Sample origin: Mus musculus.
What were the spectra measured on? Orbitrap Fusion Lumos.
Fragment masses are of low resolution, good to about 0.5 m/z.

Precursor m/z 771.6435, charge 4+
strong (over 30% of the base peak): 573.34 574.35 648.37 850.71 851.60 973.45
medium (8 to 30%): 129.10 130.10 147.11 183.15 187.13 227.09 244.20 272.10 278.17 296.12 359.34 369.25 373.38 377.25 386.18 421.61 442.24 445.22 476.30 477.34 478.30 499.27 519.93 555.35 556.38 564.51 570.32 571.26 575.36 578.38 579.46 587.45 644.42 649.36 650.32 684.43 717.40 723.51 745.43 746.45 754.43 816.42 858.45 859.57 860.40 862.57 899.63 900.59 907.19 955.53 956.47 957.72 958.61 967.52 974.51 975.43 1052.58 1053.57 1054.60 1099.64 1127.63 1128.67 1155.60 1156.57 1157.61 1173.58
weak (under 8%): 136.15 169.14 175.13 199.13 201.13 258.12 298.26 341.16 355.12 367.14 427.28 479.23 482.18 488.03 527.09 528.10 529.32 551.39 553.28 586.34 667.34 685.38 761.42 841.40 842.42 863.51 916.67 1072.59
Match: KQELANSSDVTLPDRPLS[Phospho]PPLTAPPTMK (confidence 0.98)
Mods: phosphorylation on S18
Error: +1.3 ppm
Intensity explained: 49%
Bonds covered: 17 of 27
Species: Mus musculus
Precursor neutral mass: 3082.545 Da
Order taken from the database: K1-E3, S7-D9, P13-D14, R15-S18, P20-L21, P25-T26
Identified fragments:
147.11: y1
278.17: y2
476.30: y4
573.34: y5
644.42: y6
745.43: y7
373.38: y7++
955.53: y9
1052.58: y10
529.32: y14+++
899.63: y16++
386.18: b3
499.27: b4
570.32: b5
684.43: b6
973.45: b9
1072.59: b10
1173.58: b11
587.45: b11++
555.35: y5-H2O
907.19: y17-H3PO4++
482.18: b4-NH3
553.28: b5-NH3
754.43: b7-NH3
1155.60: b11-H2O
967.52: b18-H3PO4++
129.10: y1-H2O or b2++
478.30: y9++ or b9-H2O++
850.71: y16-H3PO4++ or y15++
858.45: y8 or b8
956.47: b9-NH3 or y17++
571.26: b5 isotope
574.35: y5 isotope
685.38: b6 isotope
746.45: y7 isotope
974.51: b9 isotope